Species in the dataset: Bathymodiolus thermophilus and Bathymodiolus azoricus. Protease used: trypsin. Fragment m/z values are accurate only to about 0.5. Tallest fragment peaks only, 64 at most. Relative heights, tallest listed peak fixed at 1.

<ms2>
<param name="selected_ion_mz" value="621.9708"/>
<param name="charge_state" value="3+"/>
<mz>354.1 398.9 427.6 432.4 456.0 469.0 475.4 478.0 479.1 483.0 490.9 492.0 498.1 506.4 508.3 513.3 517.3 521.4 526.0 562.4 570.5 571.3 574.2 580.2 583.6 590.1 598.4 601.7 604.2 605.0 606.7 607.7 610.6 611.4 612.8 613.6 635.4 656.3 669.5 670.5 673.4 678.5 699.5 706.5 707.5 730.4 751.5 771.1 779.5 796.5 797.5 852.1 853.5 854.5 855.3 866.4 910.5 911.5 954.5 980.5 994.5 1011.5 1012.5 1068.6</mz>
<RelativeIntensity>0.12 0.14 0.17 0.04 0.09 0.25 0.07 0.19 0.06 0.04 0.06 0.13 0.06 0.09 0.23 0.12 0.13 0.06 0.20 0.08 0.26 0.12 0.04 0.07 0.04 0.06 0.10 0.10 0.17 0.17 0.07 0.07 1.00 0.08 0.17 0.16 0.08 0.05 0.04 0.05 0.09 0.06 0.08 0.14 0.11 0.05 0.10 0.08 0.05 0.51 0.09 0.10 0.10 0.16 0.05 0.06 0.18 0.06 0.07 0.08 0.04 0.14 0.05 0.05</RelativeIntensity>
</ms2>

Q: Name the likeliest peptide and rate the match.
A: HAQALNAFTNPSTNSYK
Chance of being right: 99%
Other contenders: none close

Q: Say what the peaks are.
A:
  354.1 b7(2+)
  398.9 y7(2+)
  427.6 b8(2+)
  456.0 y8(2+)
  469.0 b9-18(2+)
  478.0 b9(2+)
  506.4 y9(2+)
  521.4 b5
  526.0 b10-18(2+)
  583.6 b11(2+)
  635.4 b6
  699.5 y6
  706.5 b7
  779.5 y7-17
  796.5 y7
  797.5 y7 isotope
  853.5 b8
  910.5 y8
  911.5 y8 isotope
  954.5 b9
  1011.5 y9
  1012.5 y9 isotope
  1068.6 b10

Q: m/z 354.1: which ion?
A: The peak at m/z 354.1 is the ion b7(2+), which here means the first 7 residues (HAQALNA), charge 2+.

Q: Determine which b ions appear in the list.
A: b5, b6, b7, b8, b9, b10 and b11.

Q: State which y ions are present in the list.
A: y6, y7, y8 and y9.